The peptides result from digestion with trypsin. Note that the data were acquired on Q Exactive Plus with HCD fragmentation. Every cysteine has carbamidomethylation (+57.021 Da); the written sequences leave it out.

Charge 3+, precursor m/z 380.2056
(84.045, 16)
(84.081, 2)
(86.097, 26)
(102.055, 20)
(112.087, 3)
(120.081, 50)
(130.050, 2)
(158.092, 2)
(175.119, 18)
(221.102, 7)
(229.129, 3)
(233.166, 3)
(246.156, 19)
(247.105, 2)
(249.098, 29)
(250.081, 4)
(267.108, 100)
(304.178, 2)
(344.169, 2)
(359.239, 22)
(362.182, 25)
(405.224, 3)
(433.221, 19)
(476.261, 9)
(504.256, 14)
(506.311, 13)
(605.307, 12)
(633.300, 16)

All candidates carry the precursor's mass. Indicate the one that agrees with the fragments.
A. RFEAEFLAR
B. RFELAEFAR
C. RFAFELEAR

Option A. Series b and y, matched ions: 8 for A, 4 for B and 3 for C.

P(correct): 0.99
Explained peaks:
* 120.081 = F immonium
* 86.097 = L/I immonium
* 359.239 = y3
* 102.055 = E immonium
* 246.156 = y2
* 433.221 = b3
* 175.119 = y1
* 84.045 = E-H2O immonium
* 633.300 = b5
* 504.256 = b4
* 506.311 = y4
* 605.307 = a5
* 476.261 = a4
* 229.129 = y2-NH3
* 405.224 = a3
* 112.087 = R-NH3 immonium
* 158.092 = y1-NH3
* 304.178 = b2